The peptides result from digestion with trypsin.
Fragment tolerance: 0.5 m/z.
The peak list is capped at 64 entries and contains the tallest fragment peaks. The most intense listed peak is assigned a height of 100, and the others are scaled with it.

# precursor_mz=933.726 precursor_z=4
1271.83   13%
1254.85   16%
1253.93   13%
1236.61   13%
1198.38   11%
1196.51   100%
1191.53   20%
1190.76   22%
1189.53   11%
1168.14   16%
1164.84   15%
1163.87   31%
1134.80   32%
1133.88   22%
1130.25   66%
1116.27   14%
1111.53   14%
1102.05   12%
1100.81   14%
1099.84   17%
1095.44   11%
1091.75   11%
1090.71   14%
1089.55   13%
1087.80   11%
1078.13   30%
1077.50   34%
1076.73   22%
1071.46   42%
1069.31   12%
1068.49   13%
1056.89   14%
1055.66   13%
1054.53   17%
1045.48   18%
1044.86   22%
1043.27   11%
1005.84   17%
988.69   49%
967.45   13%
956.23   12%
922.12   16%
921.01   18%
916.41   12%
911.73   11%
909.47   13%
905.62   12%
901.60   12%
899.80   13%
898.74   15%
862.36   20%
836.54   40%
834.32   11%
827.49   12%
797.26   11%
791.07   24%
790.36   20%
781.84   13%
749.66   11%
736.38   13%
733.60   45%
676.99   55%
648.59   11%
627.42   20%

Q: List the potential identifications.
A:
1. ELPDEDKIELAVINPAYVMGPVINGSMSTSSEVVK: 99%

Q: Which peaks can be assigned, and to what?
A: 627.42 is b11^2, 676.99 is b12^2, 733.60 is b13^2, 827.49 is b7, 836.54 is y8, 911.73 is y18^2, 956.23 is b17^2, 967.45 is y9, 1054.53 is y10, 1055.66 is y10 isotope, 1071.46 is b19^2, 1077.50 is y21^2, 1099.84 is b20^2, 1111.53 is y11, 1163.87 is y33^3, 1190.76 is y23^2, 1236.61 is b11-NH3

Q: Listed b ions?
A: b7, b11, b12, b13, b17, b19 and b20.

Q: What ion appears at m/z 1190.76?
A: m/z 1190.76, ion y23^2, the last 23 residues (INPAYVMGPVINGSMSTSSEVVK), charge 2+.